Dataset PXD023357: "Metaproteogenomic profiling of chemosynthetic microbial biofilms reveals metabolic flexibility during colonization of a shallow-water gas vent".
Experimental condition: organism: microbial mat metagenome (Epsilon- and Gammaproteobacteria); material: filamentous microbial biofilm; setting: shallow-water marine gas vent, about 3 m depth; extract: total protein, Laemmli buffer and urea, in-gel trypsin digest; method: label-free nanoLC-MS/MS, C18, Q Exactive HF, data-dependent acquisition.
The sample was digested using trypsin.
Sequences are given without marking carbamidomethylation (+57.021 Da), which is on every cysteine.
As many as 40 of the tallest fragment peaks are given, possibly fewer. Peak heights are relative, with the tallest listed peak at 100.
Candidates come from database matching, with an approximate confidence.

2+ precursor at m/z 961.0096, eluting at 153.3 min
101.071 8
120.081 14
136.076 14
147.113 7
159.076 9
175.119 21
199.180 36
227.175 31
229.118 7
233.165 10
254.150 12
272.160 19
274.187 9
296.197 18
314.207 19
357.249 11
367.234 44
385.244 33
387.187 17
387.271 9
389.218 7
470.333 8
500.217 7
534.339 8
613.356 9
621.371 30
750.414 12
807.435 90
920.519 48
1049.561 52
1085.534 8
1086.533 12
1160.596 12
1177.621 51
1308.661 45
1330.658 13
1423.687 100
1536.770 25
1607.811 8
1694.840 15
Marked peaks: 101.071 imm Q, 120.081 imm F, 159.076 internal SA, 175.119 y1, 199.180 a2, 227.175 b2, 229.118 internal ID, 254.150 internal LSA-18, 272.160 internal LSA, 274.187 y2, 296.197 b3-18, 314.207 b3, 357.249 a4, 367.234 b4-18, 385.244 b4, 387.187 internal SAID, 387.271 y3, 534.339 y4, 613.356 b6, 621.371 y5, 750.414 y6, 807.435 y7, 920.519 y8, 1049.561 y9, 1160.596 y10-17, 1177.621 y10, 1308.661 y11, 1423.687 y12, 1536.770 y13, 1607.811 y14, 1694.840 y15
Leading candidate: LLSAIDMQEIGESFIVR [99%]
Modified residues: none
Precursor error: +1.0 ppm
Intensity explained: 91%
Cleavages seen: 15 of 16
Neutral mass: 1920.005 Da
Residues whose order the peaks leave open: none